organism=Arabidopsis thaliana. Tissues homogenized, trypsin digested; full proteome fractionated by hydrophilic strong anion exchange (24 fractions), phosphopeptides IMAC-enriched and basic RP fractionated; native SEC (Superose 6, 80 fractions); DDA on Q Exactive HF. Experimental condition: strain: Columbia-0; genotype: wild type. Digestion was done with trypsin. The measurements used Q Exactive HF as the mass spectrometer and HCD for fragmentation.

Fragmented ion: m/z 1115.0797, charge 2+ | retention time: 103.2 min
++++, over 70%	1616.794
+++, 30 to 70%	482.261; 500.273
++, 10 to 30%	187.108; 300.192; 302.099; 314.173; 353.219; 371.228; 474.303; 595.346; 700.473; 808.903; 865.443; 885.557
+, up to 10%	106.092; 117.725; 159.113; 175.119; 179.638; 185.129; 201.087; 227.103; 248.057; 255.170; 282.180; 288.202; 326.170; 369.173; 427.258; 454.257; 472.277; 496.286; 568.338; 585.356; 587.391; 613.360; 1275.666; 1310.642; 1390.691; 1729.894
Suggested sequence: SVLAELPEDC[Carbamidomethyl]TEGQIISVLR [almost certain, 99%]
Modifications: carbamidomethylation on C10 | Monoisotopic mass: 2228.1358 Da | Cleavages seen: 13 of 19 | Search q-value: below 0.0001 | Order taken from the database: S1-V2, P7-E8, C10-E12, G13-Q14, S17-V18
Fragment annotation: 175.119 [y1 +R]; 288.202 [y2 +L]; 474.303 [y4 +SV]; 587.391 [y5 +I]; 700.473 [y6 +I]; 885.557 [y8 +GQ]; 1275.666 [y11 +C[Carbamidomethyl]TE]; 1390.691 [y12 +D]; 1616.794 [y14 +PE]; 808.903 [y14^2+]; 1729.894 [y15 +L]; 865.443 [y15^2+]; 187.108 [b2 +SV]; 300.192 [b3 +L]; 371.228 [b4 +A]; 500.273 [b5 +E]; 613.360 [b6 +L]; 282.180 [b3-18]; 353.219 [b4-18]; 482.261 [b5-18]; 595.346 [b6-18]; 159.113 [a2]; 472.277 [a5]; 185.129 [internal-LA]; 201.087 [internal-AE]; 227.103 [internal-PE]; 314.173 [internal-LAE]; 427.258 [internal-LAEL]